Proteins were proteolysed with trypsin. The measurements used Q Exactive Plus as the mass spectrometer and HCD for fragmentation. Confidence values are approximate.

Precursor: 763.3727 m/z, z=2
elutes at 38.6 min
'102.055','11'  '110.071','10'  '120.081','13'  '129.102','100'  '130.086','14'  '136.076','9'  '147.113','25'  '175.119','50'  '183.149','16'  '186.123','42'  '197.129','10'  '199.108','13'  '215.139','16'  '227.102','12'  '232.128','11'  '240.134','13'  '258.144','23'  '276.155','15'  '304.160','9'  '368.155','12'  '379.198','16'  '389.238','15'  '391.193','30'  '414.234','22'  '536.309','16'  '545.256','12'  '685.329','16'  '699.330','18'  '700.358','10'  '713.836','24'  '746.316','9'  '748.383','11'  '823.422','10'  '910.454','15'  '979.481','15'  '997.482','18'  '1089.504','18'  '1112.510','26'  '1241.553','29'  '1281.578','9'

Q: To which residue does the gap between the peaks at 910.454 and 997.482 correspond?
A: A gap of 87.028 fits serine (S), residue mass 87.032.

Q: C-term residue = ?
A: K, lysine.

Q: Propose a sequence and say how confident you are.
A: {"VGKEDSSSAEFLEK": "99%"}

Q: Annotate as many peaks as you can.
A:
129.102: a2
186.123: int GK
1241.553: y11
1112.510: y10
147.113: y1
713.836: y13++
258.144: y2-H2O
414.234: b4
997.482: y9
685.329: y12++
536.309: y4
276.155: y2
389.238: y3
979.481: y9-H2O
910.454: y8
130.086: y1-NH3
120.081: imm(F)
102.055: imm(E)
823.422: y7

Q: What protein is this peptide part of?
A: Sorting nexin-1 (SNX1, Q13596), residues 224 to 237.

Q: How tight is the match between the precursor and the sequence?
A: The expected m/z is 763.3727, making the error +0.1 ppm.